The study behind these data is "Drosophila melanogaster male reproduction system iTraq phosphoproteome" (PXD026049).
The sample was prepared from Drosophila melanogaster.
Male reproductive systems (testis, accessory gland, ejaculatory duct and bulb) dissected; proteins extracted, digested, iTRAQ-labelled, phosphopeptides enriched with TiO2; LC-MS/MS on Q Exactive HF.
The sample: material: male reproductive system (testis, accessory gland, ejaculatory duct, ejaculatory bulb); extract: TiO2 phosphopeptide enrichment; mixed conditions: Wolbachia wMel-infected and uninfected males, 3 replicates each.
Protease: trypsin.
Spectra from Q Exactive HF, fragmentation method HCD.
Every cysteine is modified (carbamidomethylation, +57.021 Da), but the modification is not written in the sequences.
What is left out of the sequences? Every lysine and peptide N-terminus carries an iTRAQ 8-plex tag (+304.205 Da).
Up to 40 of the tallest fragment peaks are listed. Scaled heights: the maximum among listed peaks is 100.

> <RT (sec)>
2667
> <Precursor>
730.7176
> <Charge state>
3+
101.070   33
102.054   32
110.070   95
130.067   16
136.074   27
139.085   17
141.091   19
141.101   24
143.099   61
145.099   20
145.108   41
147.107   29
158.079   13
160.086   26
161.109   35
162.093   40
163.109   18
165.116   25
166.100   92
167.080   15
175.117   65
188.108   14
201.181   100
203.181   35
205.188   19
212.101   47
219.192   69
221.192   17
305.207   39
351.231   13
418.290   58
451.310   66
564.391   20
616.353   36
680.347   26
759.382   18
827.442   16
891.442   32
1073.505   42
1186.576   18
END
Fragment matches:
  175.12 y1
  759.38 y6
  1073.51 y9
  1186.58 y10
  418.29 b1
  680.35 b3
  891.44 b5
  616.35 b3-CH4SO
  827.44 b5-CH4SO
  101.07 immonium Q
  102.05 immonium E
  110.07 immonium H
  136.07 immonium Y
  305.21 whole tag
Putative peptide: IM(ox)DPNIIGQEHYNVAR
Est. probability: 90%
Modified residues: oxidation on M2
Precursor error: +4.7 ppm
Matched intensity: 38%
Bonds covered: 7 of 15
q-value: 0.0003
Order not shown by the fragments: M2-D3, P4-N5, G8-E10, H11-A15